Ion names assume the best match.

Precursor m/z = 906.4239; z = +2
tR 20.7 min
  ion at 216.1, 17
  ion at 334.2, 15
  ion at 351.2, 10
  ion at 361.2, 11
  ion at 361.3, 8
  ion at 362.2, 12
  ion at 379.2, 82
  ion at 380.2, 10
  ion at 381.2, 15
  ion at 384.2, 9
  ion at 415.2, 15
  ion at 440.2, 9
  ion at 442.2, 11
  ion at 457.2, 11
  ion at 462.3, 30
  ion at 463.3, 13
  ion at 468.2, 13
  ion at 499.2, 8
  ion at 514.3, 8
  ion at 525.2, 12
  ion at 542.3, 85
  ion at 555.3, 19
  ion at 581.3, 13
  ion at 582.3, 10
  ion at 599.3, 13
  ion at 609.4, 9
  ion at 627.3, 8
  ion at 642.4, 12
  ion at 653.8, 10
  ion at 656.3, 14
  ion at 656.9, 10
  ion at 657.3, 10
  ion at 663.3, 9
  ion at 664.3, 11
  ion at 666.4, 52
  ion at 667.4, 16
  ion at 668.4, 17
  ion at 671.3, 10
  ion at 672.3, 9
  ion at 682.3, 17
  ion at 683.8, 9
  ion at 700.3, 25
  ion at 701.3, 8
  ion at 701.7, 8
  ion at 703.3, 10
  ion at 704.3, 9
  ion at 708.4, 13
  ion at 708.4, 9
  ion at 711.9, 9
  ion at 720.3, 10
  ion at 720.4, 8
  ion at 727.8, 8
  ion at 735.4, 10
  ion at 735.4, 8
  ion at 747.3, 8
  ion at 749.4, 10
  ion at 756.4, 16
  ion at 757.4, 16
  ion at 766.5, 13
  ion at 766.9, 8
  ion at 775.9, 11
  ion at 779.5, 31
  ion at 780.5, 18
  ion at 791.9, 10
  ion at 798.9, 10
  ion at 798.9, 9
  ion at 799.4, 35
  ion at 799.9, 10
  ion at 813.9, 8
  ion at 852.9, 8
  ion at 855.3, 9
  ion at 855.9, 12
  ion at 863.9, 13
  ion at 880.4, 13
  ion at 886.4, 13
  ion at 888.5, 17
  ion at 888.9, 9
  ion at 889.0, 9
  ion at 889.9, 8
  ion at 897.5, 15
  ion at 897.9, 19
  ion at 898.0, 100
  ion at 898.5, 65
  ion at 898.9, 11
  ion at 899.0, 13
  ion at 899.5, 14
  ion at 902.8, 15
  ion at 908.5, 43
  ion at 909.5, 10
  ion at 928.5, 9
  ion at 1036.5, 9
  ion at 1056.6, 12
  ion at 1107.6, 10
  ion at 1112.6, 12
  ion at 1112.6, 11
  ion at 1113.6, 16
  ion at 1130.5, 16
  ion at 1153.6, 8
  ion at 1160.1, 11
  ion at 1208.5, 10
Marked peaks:
* 542.3 = b(4)
* 379.2 = b(3)
* 666.4 = y(6)
* 908.5 = y(8)
* 779.5 = y(7)
* 462.3 = y(4)
* 700.3 = b(6)
* 780.5 = y(7)+i
* 216.1 = b(2)
* 682.3 = b(6)-18
* 667.4 = y(6)+i
* 757.4 = b(7)
* 897.5 = precursor-18^2
* 886.4 = b(8)-18
* 581.3 = b(5)-18
* 463.3 = y(4)+i
* 599.3 = b(5)
* 855.9 = y(15)^2
* 525.2 = b(4)-17
* 362.2 = b(3)-17
* 1112.6 = y(10)
* 909.5 = y(8)+i
* 380.2 = b(3)+i
* 351.2 = a(3)
* 798.9 = y(14)^2
* 609.4 = y(5)
* 361.3 = y(3)
* 514.3 = a(4)
* 701.3 = b(6)+i
Putative IDs:
* TNYYGTGFELGFTDVK: 99%
Modifications: none | Monoisotopic mass: 1810.8414 Da | Source protein: Transmembrane 9 superfamily member 2 (TMN2, Q04562) | Neutral mass: 1810.833 Da

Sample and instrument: Species: Saccharomyces cerevisiae. Sample conditions: strain: BY4741; material: isolated vacuoles; genotype: vps35 deletion; time: stationary phase. Proteins were digested with trypsin. MS2 resolution: low (0.5 m/z tolerance).